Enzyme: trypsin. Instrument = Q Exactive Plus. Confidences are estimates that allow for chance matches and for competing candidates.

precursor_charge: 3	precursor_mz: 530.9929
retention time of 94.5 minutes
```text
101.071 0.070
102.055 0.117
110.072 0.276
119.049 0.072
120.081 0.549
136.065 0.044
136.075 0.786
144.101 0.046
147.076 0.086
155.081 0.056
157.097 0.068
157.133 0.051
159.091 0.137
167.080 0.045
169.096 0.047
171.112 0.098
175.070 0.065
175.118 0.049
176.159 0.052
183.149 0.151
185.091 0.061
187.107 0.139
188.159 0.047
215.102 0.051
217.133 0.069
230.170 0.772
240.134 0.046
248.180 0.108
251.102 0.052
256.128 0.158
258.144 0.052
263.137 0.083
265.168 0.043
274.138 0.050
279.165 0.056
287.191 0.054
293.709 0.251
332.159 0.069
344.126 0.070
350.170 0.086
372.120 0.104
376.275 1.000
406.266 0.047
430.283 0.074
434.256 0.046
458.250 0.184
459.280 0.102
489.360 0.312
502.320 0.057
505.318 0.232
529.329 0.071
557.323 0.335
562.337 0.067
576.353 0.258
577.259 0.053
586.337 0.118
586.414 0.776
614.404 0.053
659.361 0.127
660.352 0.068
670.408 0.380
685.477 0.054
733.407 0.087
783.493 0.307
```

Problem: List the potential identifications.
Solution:
1) SSVAVSYVIVPLK(+229.16) (firm, 99%)

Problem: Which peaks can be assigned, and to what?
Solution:
136.075,immonium Y
147.076,a2
175.070,b2
230.170,intact tag
240.134,int. SVA-H2O
256.128,b3-H2O
258.144,int. SVA
274.138,b3
293.709,y3²⁺
332.159,int. VSY-H2O
350.170,int. VSY
376.275,y1
489.360,y2
586.414,y3
685.477,y4

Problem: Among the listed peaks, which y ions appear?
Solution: y1, y2, y3 and y4.

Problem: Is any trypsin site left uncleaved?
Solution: No missed sites.

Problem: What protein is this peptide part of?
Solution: Complement C3 (C3, A0A8C0NYP3), residues 942 to 954.